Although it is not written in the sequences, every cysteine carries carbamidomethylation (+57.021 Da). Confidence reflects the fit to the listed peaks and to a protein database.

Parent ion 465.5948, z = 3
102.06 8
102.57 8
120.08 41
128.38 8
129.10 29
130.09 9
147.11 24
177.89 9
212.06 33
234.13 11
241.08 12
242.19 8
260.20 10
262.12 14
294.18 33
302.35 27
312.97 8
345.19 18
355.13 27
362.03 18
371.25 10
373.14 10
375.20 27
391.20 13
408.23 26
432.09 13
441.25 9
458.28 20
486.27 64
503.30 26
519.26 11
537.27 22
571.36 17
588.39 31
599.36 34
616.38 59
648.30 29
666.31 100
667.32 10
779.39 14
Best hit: KLFNLLEENFK 0.99
Modifications: none | Elemental formula: C66H103N15O18 | Calculated mass: 1393.7606 Da | Mass error: +1.4 ppm | Backbone bonds with an ion: 8 of 10 | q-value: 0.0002 | Measured neutral mass: 1393.763 Da | Order not shown by the fragments: K1-L2, F3-N4
Peak assignments:
102.06 8 Imm-E
102.57 8 n/a
120.08 41 Imm-F
128.38 8 n/a
129.10 29 y1-H2O
130.09 9 y1-NH3
147.11 24 y1
177.89 9 n/a
212.06 33 n/a
234.13 11 internal-FN-CO
241.08 12 n/a
242.19 8 b2
260.20 10 n/a
262.12 14 internal-FN
294.18 33 y2
302.35 27 n/a
312.97 8 n/a
345.19 18 n/a
355.13 27 internal-EEN-H2O
362.03 18 n/a
371.25 10 b3-H2O
373.14 10 internal-EEN
375.20 27 internal-LFN
391.20 13 y3-NH3
408.23 26 y3
432.09 13 n/a
441.25 9 n/a
458.28 20 n/a
486.27 64 b4-NH3
503.30 26 b4
519.26 11 y4-H2O
537.27 22 y4
571.36 17 n/a
588.39 31 a5
599.36 34 b5-NH3
616.38 59 b5
648.30 29 y5-H2O
666.31 100 y5
667.32 10 n/a
779.39 14 y6

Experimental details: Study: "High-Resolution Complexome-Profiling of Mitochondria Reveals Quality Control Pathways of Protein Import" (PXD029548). Species of origin: Saccharomyces cerevisiae. The sample: material: isolated mitochondria; extract: digitonin-solubilised protein complexes, blue native gel slice; fraction: gel slice 113. Digestion: trypsin. Which instrument? Orbitrap Exploris 480.